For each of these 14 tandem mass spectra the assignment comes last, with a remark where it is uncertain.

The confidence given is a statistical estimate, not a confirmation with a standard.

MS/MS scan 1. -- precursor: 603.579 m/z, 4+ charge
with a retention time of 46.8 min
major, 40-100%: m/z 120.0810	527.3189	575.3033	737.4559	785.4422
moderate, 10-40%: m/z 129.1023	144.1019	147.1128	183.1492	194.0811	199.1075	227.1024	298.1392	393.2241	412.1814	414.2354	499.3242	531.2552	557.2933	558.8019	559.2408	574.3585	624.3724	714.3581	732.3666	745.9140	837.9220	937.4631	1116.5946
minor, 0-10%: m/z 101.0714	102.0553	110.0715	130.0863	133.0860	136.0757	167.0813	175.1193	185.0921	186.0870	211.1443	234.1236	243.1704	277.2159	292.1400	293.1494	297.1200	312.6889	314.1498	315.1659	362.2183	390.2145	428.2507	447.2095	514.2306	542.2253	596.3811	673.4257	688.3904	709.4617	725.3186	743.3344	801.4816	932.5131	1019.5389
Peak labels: 147.1128 y1; 575.3033 y4; 688.3904 y5; 785.4422 y6; 393.2241 y6++; 932.5131 y7; 1019.5389 y8; 1116.5946 y9; 558.8019 y9++; 837.9220 y14++; 315.1659 b3; 414.2354 b4; 527.3189 b5; 624.3724 b6; 312.6889 b6++; 737.4559 b7; 129.1023 y1-H2O; 130.0863 y1-NH3; 557.2933 y4-H2O; 298.1392 b3-NH3; 199.1075 b4-NH3++; 499.3242 a5; 596.3811 a6; 709.4617 a7; 167.0813 internal PS-H2O; 183.1492 internal LP-CO; 185.0921 internal PS; 186.0870 internal AN; 211.1443 internal LP; 227.1024 internal PE; 412.1814 internal PEAN; 102.0553 imm E; 110.0715 imm H; 120.0810 imm F
Top hit: KGEVLPLPEANFPSFPLPHH[Carbamidomethyl]K
Confidence in the match: outside chance
Alternative assignments: KGEVLPLPEANFPSFPLPH[Carbamidomethyl]HK (outside chance)
Too few site-determining ions to place the modification firmly.

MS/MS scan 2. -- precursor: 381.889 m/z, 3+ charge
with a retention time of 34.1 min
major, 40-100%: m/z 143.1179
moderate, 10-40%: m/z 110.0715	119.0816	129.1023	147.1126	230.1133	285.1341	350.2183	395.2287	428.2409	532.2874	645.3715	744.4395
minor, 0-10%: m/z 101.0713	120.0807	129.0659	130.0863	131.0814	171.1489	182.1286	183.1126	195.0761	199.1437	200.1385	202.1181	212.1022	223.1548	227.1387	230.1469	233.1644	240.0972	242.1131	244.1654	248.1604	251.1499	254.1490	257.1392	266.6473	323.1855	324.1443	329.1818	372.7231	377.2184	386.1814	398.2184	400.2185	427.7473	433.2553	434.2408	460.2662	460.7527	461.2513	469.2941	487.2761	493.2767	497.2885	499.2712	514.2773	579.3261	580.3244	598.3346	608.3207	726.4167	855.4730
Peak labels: 147.1126 y1; 248.1604 y2; 395.2287 y3; 532.2874 y4; 266.6473 y4++; 645.3715 y5; 323.1855 y5++; 744.4395 y6; 372.7231 y6++; 487.2761 y8++; 400.2185 b3; 499.2712 b8++; 129.1023 y1-H2O; 130.0863 y1-NH3; 230.1469 y2-H2O; 377.2184 y3-H2O; 514.2773 y4-H2O; 855.4730 y7-NH3; 427.7473 y7-H2O++; 428.2409 y7-NH3++; 254.1490 b2-H2O; 143.1179 a1; 244.1654 a2; 202.1181 internal TQ-CO; 212.1022 internal TQ-H2O; 223.1548 internal LH-CO; 230.1133 internal TQ; 251.1499 internal LH; 257.1392 internal HF-CO; 285.1341 internal HF; 329.1818 internal TQV; 350.2183 internal VLH; 386.1814 internal HFT; 398.2184 internal LHF; 497.2885 internal VLHF; 101.0713 imm Q; 110.0715 imm H; 120.0807 imm F
Top hit: [Carbamidomethyl]-ITQVLHFTK
Confidence in the match: probable
Alternative assignments: none close
Order taken from the database: T2-Q3

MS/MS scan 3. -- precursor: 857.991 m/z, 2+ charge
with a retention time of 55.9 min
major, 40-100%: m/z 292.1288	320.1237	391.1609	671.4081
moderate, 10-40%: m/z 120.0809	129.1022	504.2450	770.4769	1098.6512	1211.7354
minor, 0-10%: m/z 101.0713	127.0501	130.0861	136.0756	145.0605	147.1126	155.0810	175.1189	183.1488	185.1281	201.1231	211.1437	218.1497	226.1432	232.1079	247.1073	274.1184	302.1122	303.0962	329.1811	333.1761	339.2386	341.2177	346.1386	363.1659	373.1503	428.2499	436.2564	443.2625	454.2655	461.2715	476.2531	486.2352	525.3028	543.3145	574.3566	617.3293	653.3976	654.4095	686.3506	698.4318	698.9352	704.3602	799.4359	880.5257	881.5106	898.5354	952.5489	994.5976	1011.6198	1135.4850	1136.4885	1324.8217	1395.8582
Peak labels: 147.1126 y1; 218.1497 y2; 333.1761 y3; 461.2715 y4; 574.3566 y5; 671.4081 y6; 770.4769 y7; 898.5354 y8; 1011.6198 y9; 1098.6512 y10; 1211.7354 y11; 1324.8217 y12; 1395.8582 y13; 698.4318 y13++; 320.1237 b2; 391.1609 b3; 504.2450 b4; 617.3293 b5; 704.3602 b6; 129.1022 y1-H2O; 130.0861 y1-NH3; 201.1231 y2-NH3; 443.2625 y4-H2O; 653.3976 y6-H2O; 880.5257 y8-H2O; 881.5106 y8-NH3; 994.5976 y9-NH3; 302.1122 b2-H2O; 373.1503 b3-H2O; 486.2352 b4-H2O; 686.3506 b6-H2O; 799.4359 b7-H2O; 145.0605 a1; 292.1288 a2; 363.1659 a3; 476.2531 a4; 183.1488 internal PL-CO; 185.1281 internal AL; 211.1437 internal PL; 329.1811 internal SLQ; 339.2386 internal PLK; 341.2177 internal LQV; 428.2499 internal SLQV; 454.2655 internal PLKD; 525.3028 internal PLKDA; 101.0713 imm Q; 120.0809 imm F; 698.9352 y13++ 13C
Top hit: [Carbamidomethyl]-DFALLSLQVPLKDAK
Confidence in the match: uncertain
Alternative assignments: D[Carbamidomethyl]FALLSLQVPLKDAK (outside chance)
Too few site-determining ions to place the modification firmly.

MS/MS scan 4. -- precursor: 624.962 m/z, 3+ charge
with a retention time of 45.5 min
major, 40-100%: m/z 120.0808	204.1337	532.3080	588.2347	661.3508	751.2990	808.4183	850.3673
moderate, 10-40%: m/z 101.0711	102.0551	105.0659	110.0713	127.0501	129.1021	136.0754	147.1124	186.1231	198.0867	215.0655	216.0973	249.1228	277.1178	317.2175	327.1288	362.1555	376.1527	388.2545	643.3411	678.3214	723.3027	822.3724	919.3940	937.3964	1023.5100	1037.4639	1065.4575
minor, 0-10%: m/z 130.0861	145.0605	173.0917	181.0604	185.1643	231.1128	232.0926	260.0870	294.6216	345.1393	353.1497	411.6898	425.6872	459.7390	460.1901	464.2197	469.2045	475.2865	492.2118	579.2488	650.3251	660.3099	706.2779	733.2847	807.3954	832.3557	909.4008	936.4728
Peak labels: 147.1124 y1; 204.1337 y2; 317.2175 y3; 388.2545 y4; 475.2865 y5; 532.3080 y6; 661.3508 y7; 808.4183 y8; 936.4728 y9; 1023.5100 y10; 807.3954 y15++; 260.0870 b2; 588.2347 b5; 294.6216 b5++; 751.2990 b6; 376.1527 b6++; 850.3673 b7; 425.6872 b7++; 937.3964 b8; 469.2045 b8++; 1065.4575 b9; 129.1021 y1-H2O; 130.0861 y1-NH3; 186.1231 y2-H2O; 643.3411 y7-H2O; 459.7390 y9-H2O++; 733.2847 b6-H2O; 832.3557 b7-H2O; 919.3940 b8-H2O; 145.0605 a1; 232.0926 a2; 723.3027 a6; 822.3724 a7; 909.4008 a8; 1037.4639 a9; 198.0867 internal SQ-H2O; 216.0973 internal SQ; 249.1228 internal FE-CO; 277.1178 internal FE; 345.1393 internal EGSA; 101.0711 imm Q; 102.0551 imm E; 120.0808 imm F; 136.0754 imm Y
Top hit: [Carbamidomethyl]-DSGRDYVSQFEGSALGK
Confidence in the match: uncertain
Alternative assignments: D[Carbamidomethyl]SGRDYVSQFEGSALGK (outside chance)
Too few site-determining ions to place the modification firmly.

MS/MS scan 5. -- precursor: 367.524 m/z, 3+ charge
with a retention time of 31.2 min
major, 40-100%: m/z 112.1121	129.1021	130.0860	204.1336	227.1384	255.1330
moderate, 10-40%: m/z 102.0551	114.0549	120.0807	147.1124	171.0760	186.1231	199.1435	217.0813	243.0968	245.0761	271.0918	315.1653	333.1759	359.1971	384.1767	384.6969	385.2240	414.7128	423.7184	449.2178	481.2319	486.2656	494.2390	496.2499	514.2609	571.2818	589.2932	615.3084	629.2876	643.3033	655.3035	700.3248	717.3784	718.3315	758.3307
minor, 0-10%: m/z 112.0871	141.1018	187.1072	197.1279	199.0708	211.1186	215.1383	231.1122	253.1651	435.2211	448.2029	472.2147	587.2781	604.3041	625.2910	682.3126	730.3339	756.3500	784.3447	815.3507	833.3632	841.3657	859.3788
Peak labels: 147.1124 y1; 204.1336 y2; 333.1759 y3; 448.2029 y4; 604.3041 y5; 359.1971 y6++; 423.7184 y7++; 481.2319 y8++; 255.1330 b2; 384.1767 b3; 384.6969 b6++; 449.2178 b7++; 129.1021 y1-H2O; 130.0860 y1-NH3; 186.1231 y2-H2O; 187.1072 y2-NH3; 315.1653 y3-H2O; 587.2781 y5-NH3; 414.7128 y7-H2O++; 112.1121 a1; 227.1384 a2; 217.0813 internal DE-CO; 245.0761 internal DE; 514.2609 internal DELR; 102.0551 imm E; 112.0871 imm R-NH3
Top hit: [Delta:H(2)C(2)]-LDELRDEGK
Confidence in the match: probable
Alternative assignments: none close
Species: Homo sapiens | Order taken from the database: none

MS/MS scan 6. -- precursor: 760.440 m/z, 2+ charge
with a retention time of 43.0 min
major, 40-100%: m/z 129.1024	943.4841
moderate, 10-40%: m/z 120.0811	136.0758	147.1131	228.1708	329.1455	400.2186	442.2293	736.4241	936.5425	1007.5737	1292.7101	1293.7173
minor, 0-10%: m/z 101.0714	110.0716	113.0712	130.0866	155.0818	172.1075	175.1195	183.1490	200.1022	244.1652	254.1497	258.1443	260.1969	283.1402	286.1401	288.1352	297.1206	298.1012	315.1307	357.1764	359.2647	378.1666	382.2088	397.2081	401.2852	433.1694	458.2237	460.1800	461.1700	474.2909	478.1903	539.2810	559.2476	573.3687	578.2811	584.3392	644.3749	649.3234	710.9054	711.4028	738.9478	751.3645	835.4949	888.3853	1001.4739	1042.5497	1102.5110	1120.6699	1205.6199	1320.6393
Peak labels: 147.1131 y1; 260.1969 y2; 359.2647 y3; 474.2909 y4; 573.3687 y5; 736.4241 y6; 835.4949 y7; 936.5425 y8; 1007.5737 y9; 1120.6699 y10; 1292.7101 y11; 710.9054 y12++; 228.1708 b2; 400.2186 b3; 584.3392 b5; 129.1024 y1-H2O; 130.0866 y1-NH3; 382.2088 b3-H2O; 357.1764 internal D[Carbamidomethyl]LA; 378.1666 internal YVD; 458.2237 internal D[Carbamidomethyl]LAT; 136.0758 imm Y; 711.4028 y12++ 13C; 1293.7173 y11 13C
Top hit: VKD[Carbamidomethyl]LATVYVDVLK
Confidence in the match: probable
Alternative assignments: none close
Species: Homo sapiens | Order taken from the database: none

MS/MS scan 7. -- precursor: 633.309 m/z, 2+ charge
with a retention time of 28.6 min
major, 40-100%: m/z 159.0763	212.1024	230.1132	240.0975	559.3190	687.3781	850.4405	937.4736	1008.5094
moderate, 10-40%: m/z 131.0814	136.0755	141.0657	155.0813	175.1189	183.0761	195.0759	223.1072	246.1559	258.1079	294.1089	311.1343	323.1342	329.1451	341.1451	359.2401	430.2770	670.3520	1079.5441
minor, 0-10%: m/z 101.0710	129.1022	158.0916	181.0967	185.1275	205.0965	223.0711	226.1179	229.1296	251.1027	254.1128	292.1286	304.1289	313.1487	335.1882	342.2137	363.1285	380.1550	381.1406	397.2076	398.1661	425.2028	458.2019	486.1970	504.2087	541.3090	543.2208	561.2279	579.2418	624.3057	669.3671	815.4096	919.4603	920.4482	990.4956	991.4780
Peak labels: 175.1189 y1; 246.1559 y2; 359.2401 y3; 430.2770 y4; 559.3190 y5; 687.3781 y6; 850.4405 y7; 937.4736 y8; 1008.5094 y9; 1079.5441 y10; 258.1079 b2; 329.1451 b3; 579.2418 b5; 158.0916 y1-NH3; 229.1296 y2-NH3; 342.2137 y3-NH3; 541.3090 y5-H2O; 669.3671 y6-H2O; 670.3520 y6-NH3; 335.1882 y6-H2O++; 919.4603 y8-H2O; 920.4482 y8-NH3; 990.4956 y9-H2O; 991.4780 y9-NH3; 240.0975 b2-H2O; 311.1343 b3-H2O; 398.1661 b4-H2O; 561.2279 b5-H2O; 159.0763 a1; 230.1132 a2; 624.3057 parent-H2O++; 185.1275 internal AL; 223.1072 internal SY-CO; 251.1027 internal SY; 292.1286 internal YQ; 101.0710 imm Q; 136.0755 imm Y
Top hit: [Carbamidomethyl]-EAASYQEALAR
Confidence in the match: favoured
Alternative assignments: E[Carbamidomethyl]AASYQEALAR (outside chance)
Too few site-determining ions to place the modification firmly.
Species: Homo sapiens

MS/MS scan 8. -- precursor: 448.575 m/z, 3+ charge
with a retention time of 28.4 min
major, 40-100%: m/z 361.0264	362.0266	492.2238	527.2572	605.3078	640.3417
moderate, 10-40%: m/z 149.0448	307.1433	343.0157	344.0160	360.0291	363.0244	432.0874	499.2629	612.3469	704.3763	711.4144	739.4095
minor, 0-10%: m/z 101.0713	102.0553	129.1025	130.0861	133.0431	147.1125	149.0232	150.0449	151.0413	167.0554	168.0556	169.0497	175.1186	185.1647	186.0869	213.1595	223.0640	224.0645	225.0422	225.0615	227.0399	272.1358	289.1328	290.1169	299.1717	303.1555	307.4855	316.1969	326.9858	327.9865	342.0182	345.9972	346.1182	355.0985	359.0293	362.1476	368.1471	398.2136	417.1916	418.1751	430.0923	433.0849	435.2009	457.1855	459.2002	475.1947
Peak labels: 147.1125 y1; 307.1433 y2; 435.2009 y3; 492.2238 y4; 605.3078 y5; 303.1555 y5++; 704.3763 y6; 398.2136 b3; 527.2572 b4; 640.3417 b5; 739.4095 b6; 129.1025 y1-H2O; 130.0861 y1-NH3; 289.1328 y2-H2O; 290.1169 y2-NH3; 417.1916 y3-H2O; 418.1751 y3-NH3; 475.1947 y4-NH3; 499.2629 a4; 612.3469 a5; 711.4144 a6; 185.1647 internal IV-CO; 186.0869 internal GQ; 213.1595 internal IV; 299.1717 internal IGQ; 346.1182 internal GQC[Carbamidomethyl]; 459.2002 internal IGQC[Carbamidomethyl]; 101.0713 imm Q; 102.0553 imm E; 133.0431 imm C(cam)
Top hit: [Carbamidomethyl]-RPSEIVIGQC[Carbamidomethyl]K
Confidence in the match: uncertain
Alternative assignments: none close

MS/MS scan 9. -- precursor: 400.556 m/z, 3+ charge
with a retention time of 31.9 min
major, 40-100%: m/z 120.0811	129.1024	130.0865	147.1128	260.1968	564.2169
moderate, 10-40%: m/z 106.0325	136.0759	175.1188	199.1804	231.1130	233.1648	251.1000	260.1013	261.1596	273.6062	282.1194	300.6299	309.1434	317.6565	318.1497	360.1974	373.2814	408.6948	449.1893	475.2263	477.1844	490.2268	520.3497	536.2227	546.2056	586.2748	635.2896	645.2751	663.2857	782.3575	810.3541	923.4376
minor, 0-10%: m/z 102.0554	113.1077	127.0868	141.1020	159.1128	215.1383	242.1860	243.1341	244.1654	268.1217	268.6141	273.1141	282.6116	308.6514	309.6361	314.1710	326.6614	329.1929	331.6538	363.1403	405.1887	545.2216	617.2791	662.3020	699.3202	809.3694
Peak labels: 147.1128 y1; 260.1968 y2; 373.2814 y3; 520.3497 y4; 129.1024 y1-H2O; 130.0865 y1-NH3; 242.1860 y2-H2O; 363.1403 b3-NH3; 477.1844 b4-NH3; 564.2169 b5-NH3; 282.1194 b5-H2O++; 282.6116 b5-NH3++; 662.3020 b6-H2O; 663.2857 b6-NH3; 331.6538 b6-H2O++; 809.3694 b7-H2O; 810.3541 b7-NH3; 405.1887 b7-H2O++; 923.4376 b8-NH3; 233.1648 internal FL-CO; 261.1596 internal FL; 120.0811 imm F
Top hit: QGH[Carbamidomethyl]NSVFLIK
Confidence in the match: outside chance
Alternative assignments: none close

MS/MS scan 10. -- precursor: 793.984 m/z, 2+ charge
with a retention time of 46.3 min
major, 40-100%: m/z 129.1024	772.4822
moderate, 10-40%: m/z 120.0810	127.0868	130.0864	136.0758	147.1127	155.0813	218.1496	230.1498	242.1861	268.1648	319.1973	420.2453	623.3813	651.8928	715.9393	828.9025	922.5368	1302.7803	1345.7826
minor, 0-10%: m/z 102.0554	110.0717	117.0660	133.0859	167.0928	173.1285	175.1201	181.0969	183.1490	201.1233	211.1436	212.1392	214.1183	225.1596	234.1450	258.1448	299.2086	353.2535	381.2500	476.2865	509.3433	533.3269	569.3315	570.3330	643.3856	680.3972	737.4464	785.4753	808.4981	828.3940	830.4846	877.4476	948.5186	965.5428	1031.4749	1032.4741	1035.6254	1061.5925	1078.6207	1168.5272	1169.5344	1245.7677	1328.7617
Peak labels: 147.1127 y1; 218.1496 y2; 319.1973 y3; 420.2453 y4; 533.3269 y5; 680.3972 y6; 808.4981 y7; 922.5368 y8; 1035.6254 y9; 623.3813 y11++; 1302.7803 y12; 651.8928 y12++; 715.9393 y13++; 130.0864 y1-NH3; 201.1233 y2-NH3; 643.3856 y12-NH3++; 268.1648 b2-NH3; 129.1024 a1; 785.4753 parent-NH3++; 127.0868 internal GP-CO; 155.0813 internal GP; 183.1490 internal PL-CO; 211.1436 internal PL; 381.2500 internal GPLL; 120.0810 imm F
Top hit: [Carbamyl]-LKGPLLNKFLTTAK
Confidence in the match: favoured
Alternative assignments: LKGPLLNK[Carbamyl]FLTTAK (outside chance)
Too few site-determining ions to place the modification firmly.
Species: Homo sapiens

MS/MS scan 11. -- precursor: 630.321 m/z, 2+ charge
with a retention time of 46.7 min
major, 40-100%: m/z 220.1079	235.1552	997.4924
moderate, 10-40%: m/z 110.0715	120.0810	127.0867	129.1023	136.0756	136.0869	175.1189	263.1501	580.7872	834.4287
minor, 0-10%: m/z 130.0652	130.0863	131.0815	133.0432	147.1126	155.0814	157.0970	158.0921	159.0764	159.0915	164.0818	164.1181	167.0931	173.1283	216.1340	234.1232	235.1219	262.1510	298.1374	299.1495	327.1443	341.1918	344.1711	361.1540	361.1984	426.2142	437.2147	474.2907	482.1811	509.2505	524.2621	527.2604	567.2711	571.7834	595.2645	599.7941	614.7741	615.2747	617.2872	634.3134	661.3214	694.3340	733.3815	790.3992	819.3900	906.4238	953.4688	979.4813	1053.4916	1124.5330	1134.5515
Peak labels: 175.1189 y1; 361.1984 y2; 634.3134 y4; 733.3815 y5; 834.4287 y6; 997.4924 y7; 1134.5515 y8; 263.1501 b2; 426.2142 b3; 527.2604 b4; 158.0921 y1-NH3; 344.1711 y2-NH3; 617.2872 y4-NH3; 979.4813 y7-H2O; 509.2505 b4-H2O; 235.1552 a2; 361.1540 internal TVC[Carbamidomethyl]; 110.0715 imm H; 133.0432 imm C(cam); 136.0756 imm Y; 159.0915 imm W
Top hit: [Delta:H(2)C(2)]-VHYTVC[Carbamidomethyl]IWR
Confidence in the match: probable
Alternative assignments: none close
Order taken from the database: C6-I7

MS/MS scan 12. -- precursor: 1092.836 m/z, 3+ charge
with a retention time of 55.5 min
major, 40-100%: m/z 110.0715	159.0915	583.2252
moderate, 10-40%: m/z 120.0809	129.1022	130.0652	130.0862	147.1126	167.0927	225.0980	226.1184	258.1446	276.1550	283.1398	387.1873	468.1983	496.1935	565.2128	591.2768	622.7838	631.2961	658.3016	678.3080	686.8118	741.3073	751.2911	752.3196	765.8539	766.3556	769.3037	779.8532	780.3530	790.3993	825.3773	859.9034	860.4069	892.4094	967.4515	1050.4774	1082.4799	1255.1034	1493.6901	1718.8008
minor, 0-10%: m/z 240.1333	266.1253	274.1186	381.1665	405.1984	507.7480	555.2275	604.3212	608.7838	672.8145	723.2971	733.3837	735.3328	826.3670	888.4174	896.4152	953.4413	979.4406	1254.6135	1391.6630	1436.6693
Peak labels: 147.1126 y1; 276.1550 y2; 405.1984 y3; 591.2768 y4; 678.3080 y5; 825.3773 y6; 896.4152 y7; 967.4515 y8; 1082.4799 y9; 1436.6693 y13; 1493.6901 y14; 1718.8008 y16; 859.9034 y16++; 496.1935 b4; 583.2252 b5; 769.3037 b6; 979.4406 b8; 1050.4774 b9; 622.7838 b10++; 686.8118 b11++; 779.8532 b12++; 892.4094 b14++; 129.1022 y1-H2O; 130.0862 y1-NH3; 258.1446 y2-H2O; 387.1873 y3-H2O; 565.2128 b5-H2O; 751.2911 b6-H2O; 468.1983 a4; 555.2275 a5; 741.3073 a6; 225.0980 internal HS; 226.1184 internal PQ; 266.1253 internal AH[Carbamidomethyl]; 274.1186 internal SW; 283.1398 internal PQG; 381.1665 internal GWH; 604.3212 internal PIAH[Carbamidomethyl]Q; 790.3993 internal PIAH[Carbamidomethyl]QW; 110.0715 imm H; 120.0809 imm F; 159.0915 imm W; 780.3530 b12++ 13C; 860.4069 y16++ 13C
Top hit: DGWHSWPIAH[Carbamidomethyl]QWPQGPSAVDAAFSWEEK
Confidence in the match: probable
Alternative assignments: none close
Species: Homo sapiens | Order taken from the database: D1-H4, P7-I8, P13-Q14, P16-V19

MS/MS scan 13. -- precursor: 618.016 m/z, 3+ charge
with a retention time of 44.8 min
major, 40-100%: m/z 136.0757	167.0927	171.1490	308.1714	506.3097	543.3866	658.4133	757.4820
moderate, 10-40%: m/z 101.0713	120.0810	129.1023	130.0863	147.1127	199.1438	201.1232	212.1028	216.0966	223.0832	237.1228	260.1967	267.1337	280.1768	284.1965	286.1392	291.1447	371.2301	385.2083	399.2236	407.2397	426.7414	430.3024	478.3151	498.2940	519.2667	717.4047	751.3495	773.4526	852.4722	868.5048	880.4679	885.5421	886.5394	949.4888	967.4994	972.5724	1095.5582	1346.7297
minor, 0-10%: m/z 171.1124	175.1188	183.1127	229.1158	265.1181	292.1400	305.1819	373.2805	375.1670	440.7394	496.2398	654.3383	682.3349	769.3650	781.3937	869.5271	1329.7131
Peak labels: 147.1127 y1; 260.1967 y2; 373.2805 y3; 430.3024 y4; 543.3866 y5; 658.4133 y6; 757.4820 y7; 885.5421 y8; 972.5724 y9; 1346.7297 y12; 199.1438 b2; 506.3097 b4; 717.4047 b6; 880.4679 b7; 440.7394 b7++; 967.4994 b8; 1095.5582 b9; 129.1023 y1-H2O; 130.0863 y1-NH3; 1329.7131 y12-NH3; 949.4888 b8-H2O; 171.1490 a2; 478.3151 a4; 852.4722 a7; 171.1124 internal IG; 212.1028 internal PN; 216.0966 internal SQ; 280.1768 internal LH[Carbamidomethyl]-CO; 284.1965 internal IGL; 286.1392 internal DIG; 292.1400 internal H[Carbamidomethyl]P; 308.1714 internal LH[Carbamidomethyl]; 375.1670 internal PNY; 385.2083 internal VDIG; 399.2236 internal DIGL; 407.2397 internal VLH[Carbamidomethyl]; 519.2667 internal LH[Carbamidomethyl]PN; 101.0713 imm Q; 136.0757 imm Y
Top hit: VVLH[Carbamidomethyl]PNYSQVDIGLIK
Confidence in the match: favoured
Alternative assignments: none close

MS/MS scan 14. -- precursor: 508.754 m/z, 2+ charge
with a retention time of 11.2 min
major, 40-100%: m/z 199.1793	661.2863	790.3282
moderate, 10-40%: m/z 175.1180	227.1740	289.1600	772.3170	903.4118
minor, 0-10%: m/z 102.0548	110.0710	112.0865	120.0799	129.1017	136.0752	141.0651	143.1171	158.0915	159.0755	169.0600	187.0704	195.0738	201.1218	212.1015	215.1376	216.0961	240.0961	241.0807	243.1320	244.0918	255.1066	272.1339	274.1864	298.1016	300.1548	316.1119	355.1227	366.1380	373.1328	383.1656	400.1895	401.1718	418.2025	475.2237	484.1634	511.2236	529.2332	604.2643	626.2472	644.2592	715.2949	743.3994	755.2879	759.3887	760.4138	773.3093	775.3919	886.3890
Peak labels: 175.1180 y1; 289.1600 y2; 418.2025 y3; 604.2643 y4; 661.2863 y5; 790.3282 y6; 903.4118 y7; 227.1740 b2; 158.0915 y1-NH3; 272.1339 y2-NH3; 400.1895 y3-H2O; 401.1718 y3-NH3; 644.2592 y5-NH3; 772.3170 y6-H2O; 773.3093 y6-NH3; 886.3890 y7-NH3; 199.1793 a2; 159.0755 internal EG-CO; 169.0600 internal EG-H2O; 187.0704 internal EG; 215.1376 internal LE-CO; 216.0961 internal GE[Carbamidomethyl]-CO; 243.1320 internal LE; 244.0918 internal GE[Carbamidomethyl]; 298.1016 internal E[Carbamidomethyl]E-H2O; 300.1548 internal LEG; 316.1119 internal E[Carbamidomethyl]E; 355.1227 internal EGE[Carbamidomethyl]-H2O; 373.1328 internal EGE[Carbamidomethyl]; 102.0548 imm E; 112.0865 imm R-NH3
Top hit: LLEGE[Carbamidomethyl]ENR
Confidence in the match: favoured
Alternative assignments: none close

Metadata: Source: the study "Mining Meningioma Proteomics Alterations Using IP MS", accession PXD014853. Taxonomy: Homo sapiens. Tumor tissue lysate precleared on Protein G beads, immunoprecipitated with antibody-conjugated beads against ANXA2, complex separated by SDS-PAGE, trypsin digested; LC-MS/MS on Q Exactive Orbitrap, analyzed in Proteome Discoverer. Sample details: material: brain tumor tissue lysate; treatment: immunoprecipitation with anti-ANXA2 antibody; extract: ANXA2 immunoprecipitate, SDS-PAGE separated. The peptides result from digestion with trypsin. Acquisition: HCD on Q Exactive.